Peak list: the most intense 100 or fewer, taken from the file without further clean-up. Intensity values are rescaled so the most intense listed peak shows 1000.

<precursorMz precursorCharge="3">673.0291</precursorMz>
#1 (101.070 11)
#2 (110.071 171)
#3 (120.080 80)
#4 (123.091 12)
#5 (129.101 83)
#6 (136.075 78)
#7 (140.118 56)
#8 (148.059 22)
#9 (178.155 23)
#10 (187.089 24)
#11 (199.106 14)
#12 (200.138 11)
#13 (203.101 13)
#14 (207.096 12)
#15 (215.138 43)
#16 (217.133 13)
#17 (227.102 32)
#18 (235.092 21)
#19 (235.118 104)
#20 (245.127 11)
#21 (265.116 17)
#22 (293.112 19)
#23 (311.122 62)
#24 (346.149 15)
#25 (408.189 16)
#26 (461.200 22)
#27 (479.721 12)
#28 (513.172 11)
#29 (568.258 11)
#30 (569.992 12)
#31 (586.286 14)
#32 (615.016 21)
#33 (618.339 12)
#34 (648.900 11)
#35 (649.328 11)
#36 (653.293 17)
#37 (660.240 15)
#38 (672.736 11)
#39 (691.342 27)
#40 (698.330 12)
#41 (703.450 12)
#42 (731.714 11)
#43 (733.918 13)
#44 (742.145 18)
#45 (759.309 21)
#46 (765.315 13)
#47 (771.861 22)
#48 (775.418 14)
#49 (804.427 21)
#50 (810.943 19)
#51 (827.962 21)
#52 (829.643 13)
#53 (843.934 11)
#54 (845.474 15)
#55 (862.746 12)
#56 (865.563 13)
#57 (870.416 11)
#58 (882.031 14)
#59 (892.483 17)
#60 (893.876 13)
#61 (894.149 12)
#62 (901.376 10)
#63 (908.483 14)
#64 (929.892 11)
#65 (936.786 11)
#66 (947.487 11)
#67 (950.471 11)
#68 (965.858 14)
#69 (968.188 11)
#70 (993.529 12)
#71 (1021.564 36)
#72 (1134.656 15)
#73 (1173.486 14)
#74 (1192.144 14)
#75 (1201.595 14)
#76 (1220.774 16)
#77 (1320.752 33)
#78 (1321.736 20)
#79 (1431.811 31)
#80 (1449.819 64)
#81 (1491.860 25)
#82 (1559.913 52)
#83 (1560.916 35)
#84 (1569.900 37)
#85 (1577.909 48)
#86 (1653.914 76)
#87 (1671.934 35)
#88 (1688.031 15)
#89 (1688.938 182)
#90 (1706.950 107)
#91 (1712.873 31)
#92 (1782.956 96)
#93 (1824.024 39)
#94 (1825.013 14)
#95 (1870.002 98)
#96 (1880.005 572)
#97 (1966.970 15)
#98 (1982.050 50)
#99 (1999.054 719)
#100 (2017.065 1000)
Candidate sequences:
1. HPEYAVSVLLRLAKEYE (very high, 99%)
Modifications: none | Error: -1.3 ppm | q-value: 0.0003 | Species: Bos taurus | Precursor neutral mass: 2016.065 Da
Peaks accounted for: 148.059 y1 | 311.122 y2 | 568.258 y4 | 908.483 y7 | 1021.564 y8 | 1134.656 y9 | 1320.752 y11 | 1653.914 y14 | 1782.956 y15 | 1880.005 y16 | 235.118 b2 | 1449.819 b13 | 1577.909 b14 | 1706.950 b15 | 1870.002 b16 | 293.112 y2-H2O | 346.149 b3-H2O | 1431.811 b13-H2O | 1559.913 b14-H2O | 1688.938 b15-H2O | 845.474 b15-NH3²⁺ | 2017.065 prec | 461.200 PEYA internal | 110.071 imm. H | 136.075 imm. Y | 1560.916 b14-H2O+i

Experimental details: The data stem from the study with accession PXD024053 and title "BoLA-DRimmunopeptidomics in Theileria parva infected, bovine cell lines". The sample was obtained from Bos taurus. The analysis was done without digesting the sample with a protease.